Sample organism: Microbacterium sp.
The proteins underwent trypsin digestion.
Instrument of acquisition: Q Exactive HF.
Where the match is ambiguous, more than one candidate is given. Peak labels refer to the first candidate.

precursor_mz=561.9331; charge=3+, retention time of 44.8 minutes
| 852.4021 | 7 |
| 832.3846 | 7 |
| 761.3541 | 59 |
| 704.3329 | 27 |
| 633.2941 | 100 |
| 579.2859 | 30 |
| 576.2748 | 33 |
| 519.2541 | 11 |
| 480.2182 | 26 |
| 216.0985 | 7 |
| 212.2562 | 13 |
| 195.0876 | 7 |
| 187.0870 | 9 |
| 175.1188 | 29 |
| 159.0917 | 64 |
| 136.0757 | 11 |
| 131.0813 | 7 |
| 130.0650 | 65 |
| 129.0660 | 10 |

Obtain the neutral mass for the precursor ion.
By the relation M = (m/z − 1.00728) × 3, M is 1682.777 Da.

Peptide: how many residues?
Residue count: 18.

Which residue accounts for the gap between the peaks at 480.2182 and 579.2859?
The spacing of 99.0677 matches valine (V), whose residue mass is 99.0684.

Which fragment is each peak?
{"175.12": "y1 +R", "519.25": "y5", "576.27": "y6 +G", "633.29": "y7 +G", "704.33": "y8 +A", "761.35": "y9 +G", "832.38": "y10 +A", "195.09": "b2 +GH", "480.22": "b5 +DAV", "579.29": "b6 +V", "852.40": "b8 +WS", "129.07": "AG internal", "216.10": "SAG internal", "159.09": "immonium W"}

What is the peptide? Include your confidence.
GHDAVVWSAGAGGGSAER (near certain, 99%)

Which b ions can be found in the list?
b2, b5, b6 and b8.

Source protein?
SDR family oxidoreductase (NMQ05_07750, A0ACD4BAB1, Microbacterium maritypicum), residues 67 to 84 (not unique: other genes encoding it, 3).

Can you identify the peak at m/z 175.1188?
The peak at m/z 175.1188 is y1: the last residue (R), charge 1+.